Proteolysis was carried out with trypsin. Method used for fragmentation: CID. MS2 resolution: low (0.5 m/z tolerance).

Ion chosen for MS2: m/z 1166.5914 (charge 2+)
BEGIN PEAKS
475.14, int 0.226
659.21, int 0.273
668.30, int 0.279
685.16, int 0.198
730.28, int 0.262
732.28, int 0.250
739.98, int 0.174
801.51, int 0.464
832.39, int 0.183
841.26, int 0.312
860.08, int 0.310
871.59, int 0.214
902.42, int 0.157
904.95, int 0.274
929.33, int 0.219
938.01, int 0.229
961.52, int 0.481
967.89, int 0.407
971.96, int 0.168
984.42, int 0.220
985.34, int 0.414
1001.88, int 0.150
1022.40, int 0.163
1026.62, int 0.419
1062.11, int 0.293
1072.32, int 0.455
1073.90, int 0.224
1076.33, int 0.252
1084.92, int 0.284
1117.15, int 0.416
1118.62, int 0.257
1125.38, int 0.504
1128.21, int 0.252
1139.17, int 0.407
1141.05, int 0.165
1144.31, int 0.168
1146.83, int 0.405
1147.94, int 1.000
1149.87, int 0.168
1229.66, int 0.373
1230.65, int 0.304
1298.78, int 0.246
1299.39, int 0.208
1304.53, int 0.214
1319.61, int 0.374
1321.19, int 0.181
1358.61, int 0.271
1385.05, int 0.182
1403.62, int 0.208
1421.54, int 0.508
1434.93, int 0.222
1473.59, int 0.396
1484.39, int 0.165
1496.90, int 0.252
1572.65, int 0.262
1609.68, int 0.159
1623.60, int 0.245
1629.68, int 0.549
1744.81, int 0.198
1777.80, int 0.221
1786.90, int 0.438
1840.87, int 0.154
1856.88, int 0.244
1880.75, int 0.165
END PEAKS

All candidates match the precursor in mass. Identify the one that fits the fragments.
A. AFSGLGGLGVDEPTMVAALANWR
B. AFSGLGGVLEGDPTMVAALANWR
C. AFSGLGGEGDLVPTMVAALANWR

A
Tally of matched b and y ions: 14 for A, 10 for B and 10 for C.

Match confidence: almost certain
Peak identities:
475.14	y3
659.21	y5
685.16	b8-H2O
730.28	y6
732.28	a9
801.51	y7
841.26	b10-H2O
985.34	y19++
1229.66	y11
1230.65	y11 iso1
1358.61	y12
1473.59	y13
1572.65	y14
1629.68	y15
1786.90	b19
1856.88	y18